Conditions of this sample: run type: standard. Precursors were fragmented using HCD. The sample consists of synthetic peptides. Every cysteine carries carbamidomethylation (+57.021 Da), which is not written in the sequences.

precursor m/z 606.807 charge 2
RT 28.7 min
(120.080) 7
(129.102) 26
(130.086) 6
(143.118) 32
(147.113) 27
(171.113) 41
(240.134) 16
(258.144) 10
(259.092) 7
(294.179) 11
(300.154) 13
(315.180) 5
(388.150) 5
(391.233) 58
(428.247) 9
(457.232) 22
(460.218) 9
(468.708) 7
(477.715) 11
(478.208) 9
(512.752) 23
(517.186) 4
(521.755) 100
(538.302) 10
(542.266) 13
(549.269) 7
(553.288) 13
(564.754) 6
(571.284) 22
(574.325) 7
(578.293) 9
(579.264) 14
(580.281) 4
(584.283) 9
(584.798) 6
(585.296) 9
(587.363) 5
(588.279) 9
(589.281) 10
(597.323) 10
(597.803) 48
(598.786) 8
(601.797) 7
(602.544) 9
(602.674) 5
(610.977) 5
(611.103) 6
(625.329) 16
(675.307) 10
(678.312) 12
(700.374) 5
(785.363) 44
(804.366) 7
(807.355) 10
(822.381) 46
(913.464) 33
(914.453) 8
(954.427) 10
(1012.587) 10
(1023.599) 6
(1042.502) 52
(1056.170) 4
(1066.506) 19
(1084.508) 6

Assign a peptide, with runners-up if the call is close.
AVEKCSFPFK, 0.99

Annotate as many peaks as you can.
120.080 [immonium F], 129.102 [y1-H2O+], 130.086 [y1-NH3+], 143.118 [a2+], 147.113 [y1+], 171.113 [b2+], 240.134 [internal-EK-H2O], 258.144 [internal-EK], 294.179 [y2+], 300.154 [b3+], 391.233 [y3+], 428.247 [b4+], 457.232 [y7++], 460.218 [b8++], 512.752 [y8-H2O++], 521.755 [y8++], 538.302 [y4+], 571.284 [y9++], 588.279 [b5+], 597.803 [p-H2O++], 625.329 [y5+], 675.307 [b6+], 785.363 [y6+], 804.366 [b7-H2O+], 822.381 [b7+], 913.464 [y7+], 1042.502 [y8+], 1066.506 [b9+]